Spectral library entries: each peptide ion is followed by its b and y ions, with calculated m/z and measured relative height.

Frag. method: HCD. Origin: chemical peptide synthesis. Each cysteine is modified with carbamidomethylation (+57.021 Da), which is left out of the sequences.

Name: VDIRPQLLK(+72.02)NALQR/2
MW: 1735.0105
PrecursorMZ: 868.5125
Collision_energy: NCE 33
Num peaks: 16
175.119 59 y1
215.103 11 b2
484.288 25 b4
626.872 34 y10^2+
660.885 11 b11^2+
704.923 12 y11^2+
761.465 999 y12^2+
801.458 11 y6
914.542 13 y7
935.567 10 b8
1027.626 9 y8
1249.726 11 b10
1252.737 109 y10
1320.763 12 b11
1433.848 9 b12
1561.906 11 b13

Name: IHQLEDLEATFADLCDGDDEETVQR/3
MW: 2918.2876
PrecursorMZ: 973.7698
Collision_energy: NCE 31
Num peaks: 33
175.119 566 y1
251.150 325 b2
303.178 810 y2
379.209 440 b3
402.246 764 y3
425.227 390 b7^2+
492.293 105 b4
503.294 550 y4
525.267 184 b9^2+
575.791 383 b10^2+
621.336 189 b5
632.336 130 y5
662.260 26 y11^2+
718.802 92 y12^2+
736.362 431 b6
742.357 40 b13^2+
761.379 564 y6
849.446 579 b7
876.406 476 y7
978.489 922 b8
991.433 22 y8
1022.452 129 b18^2+
1048.454 891 y9
1049.526 679 b9
1092.474 210 y19^2+
1150.574 289 b10
1163.481 999 y10
1323.512 758 y11
1436.596 183 y12
1483.706 171 b13
1551.623 164 y13
1622.660 47 y14
1769.728 31 y15

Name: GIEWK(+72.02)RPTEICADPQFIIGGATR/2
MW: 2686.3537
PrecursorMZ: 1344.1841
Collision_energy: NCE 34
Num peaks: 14
171.113 22 b2
175.119 62 y1
276.167 9 y2
300.155 17 b3
404.225 12 y4
461.247 32 y5
486.235 13 b4
574.331 32 y6
686.351 18 b5
834.483 12 y8
842.452 52 b6
1059.595 999 y10
1169.595 39 b9
1282.679 13 b10

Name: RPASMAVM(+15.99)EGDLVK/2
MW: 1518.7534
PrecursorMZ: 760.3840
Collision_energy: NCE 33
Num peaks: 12
147.113 767 y1
246.181 449 y2
359.265 271 y3
430.710 177 b8^2+
495.231 88 b9^2+
531.314 148 y5
581.255 183 b11^2+
614.308 192 b6
713.376 440 b7
860.412 249 b8
1161.503 999 b11
1274.587 405 b12

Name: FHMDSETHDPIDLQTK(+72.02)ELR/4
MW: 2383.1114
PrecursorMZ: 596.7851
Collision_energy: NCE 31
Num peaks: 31
175.119 180 y1
285.135 999 b2
288.203 311 y2
309.184 16 y4^2+
359.708 84 y5^2+
416.175 105 b3
417.246 328 y3
423.738 91 y6^2+
493.195 31 b8^2+
531.202 18 b4
537.793 26 y8^2+
550.709 275 b9^2+
556.244 44 b14^3+
599.235 121 b10^2+
617.362 255 y4
618.234 39 b5
655.777 33 b11^2+
713.291 831 b12^2+
718.409 747 y5
747.277 42 b6
769.833 19 b13^2+
833.862 60 b14^2+
846.468 64 y6
848.324 21 b7
884.386 20 b15^2+
927.466 3 y15^2+
959.552 4 y7
985.383 30 b8
1100.410 107 b9
1197.463 11 b10
1425.574 15 b12

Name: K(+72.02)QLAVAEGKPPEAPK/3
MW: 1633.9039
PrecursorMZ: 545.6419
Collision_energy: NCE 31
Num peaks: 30
147.113 269 y1
244.166 321 y2
315.203 107 y3
319.679 205 y6^2+
329.182 383 b2
342.208 5 b6^2+
383.727 30 y7^2+
412.237 99 y8^2+
442.266 194 b3
476.759 61 y9^2+
499.287 19 b9^2+
512.277 197 y10^2+
513.303 174 b4
541.298 106 y5
547.814 20 b10^2+
561.811 121 y11^2+
597.330 98 y12^2+
612.372 91 b5
638.351 999 y6
653.872 368 y13^2+
660.862 28 b12^2+
683.409 62 b6
717.901 25 y14^2+
766.446 41 y7
812.451 30 b7
823.467 173 y8
952.510 93 y9
997.568 17 b9
1023.547 188 y10
1122.615 28 y11

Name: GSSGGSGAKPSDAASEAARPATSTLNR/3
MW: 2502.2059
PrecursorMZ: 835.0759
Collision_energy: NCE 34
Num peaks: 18
145.061 26 b2
175.119 126 y1
346.136 36 b5
561.226 34 b8
579.323 40 y11^2+
689.321 30 b9
722.879 26 y14^2+
758.397 251 y15^2+
786.374 25 b10
859.463 86 y8
907.953 999 y18^2+
972.001 150 y19^2+
1007.519 53 y20^2+
1036.030 140 y21^2+
1079.546 34 y22^2+
1108.057 31 y23^2+
1136.568 23 y24^2+
1180.083 25 y25^2+

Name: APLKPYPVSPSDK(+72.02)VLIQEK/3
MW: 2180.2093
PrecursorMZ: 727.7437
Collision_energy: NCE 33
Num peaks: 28
147.113 349 y1
169.097 315 b2
276.155 281 y2
282.181 197 b3
384.226 393 b7^2+
404.214 404 y3
410.276 201 b4
433.760 62 b8^2+
477.276 84 b9^2+
507.329 72 b5
517.298 577 y4
614.843 999 y10^2+
630.382 844 y5
658.359 210 y11^2+
670.392 557 b6
726.890 100 b13^2+
729.451 572 y6
756.419 50 y13^2+
866.513 504 b8
929.567 284 y7
953.538 771 b17^2+
953.545 771 b9
1044.594 370 y8
1131.626 532 y9
1228.678 610 y10
1252.657 112 b12
1315.710 295 y11
1452.773 46 b13

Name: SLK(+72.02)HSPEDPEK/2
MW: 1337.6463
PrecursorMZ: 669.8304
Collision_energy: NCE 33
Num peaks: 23
147.113 276 y1
201.123 57 b2
276.155 114 y2
373.208 999 y3
401.239 245 b3
426.217 9 b7^2+
469.714 140 y8^2+
483.730 32 b8^2+
488.235 113 y4
532.256 24 b9^2+
538.298 180 b4
569.772 198 y9^2+
596.778 15 b10^2+
617.278 19 y5
625.330 305 b5
714.330 377 y6
801.362 445 y7
851.426 74 b7
938.421 408 y8
966.453 423 b8
1063.505 27 b9
1138.537 104 y9
1192.548 180 b10

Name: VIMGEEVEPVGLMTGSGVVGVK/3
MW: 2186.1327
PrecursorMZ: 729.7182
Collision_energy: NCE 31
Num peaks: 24
147.113 231 y1
213.160 557 b2
246.181 27 y2
303.203 380 y3
344.200 46 b3
402.235 113 y9^2+
402.271 79 y4
558.361 155 y6
645.393 124 y7
650.868 268 y14^2+
659.307 350 b6
702.414 999 y8
715.390 65 y15^2+
758.375 215 b7
803.462 964 y9
887.418 632 b8
934.503 754 y10
984.471 185 b9
1047.587 17 y11
1083.539 98 b10
1104.608 348 y12
1140.561 566 b11
1203.677 77 y13
1300.729 293 y14

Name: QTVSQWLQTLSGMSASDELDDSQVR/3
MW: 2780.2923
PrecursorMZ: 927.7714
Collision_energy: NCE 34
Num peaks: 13
175.119 999 y1
230.114 148 b2
274.187 94 y2
329.182 140 b3
489.278 209 y4
604.305 176 y5
719.332 194 y6
832.416 100 y7
961.458 127 y8
1072.542 118 b9
1163.517 205 y10
1234.555 215 y11
1321.587 97 y12

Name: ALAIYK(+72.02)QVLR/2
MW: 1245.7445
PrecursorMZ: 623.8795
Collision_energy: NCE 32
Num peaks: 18
175.119 437 y1
185.128 999 b2
256.166 653 b3
288.203 139 y2
358.227 25 y5^2+
369.250 70 b4
387.271 85 y3
439.758 238 y6^2+
480.282 11 b8^2+
515.330 299 y4
531.819 34 y8^2+
536.824 4 b9^2+
715.446 410 y5
860.488 58 b7
878.509 994 y6
959.556 31 b8
991.594 411 y7
1062.631 441 y8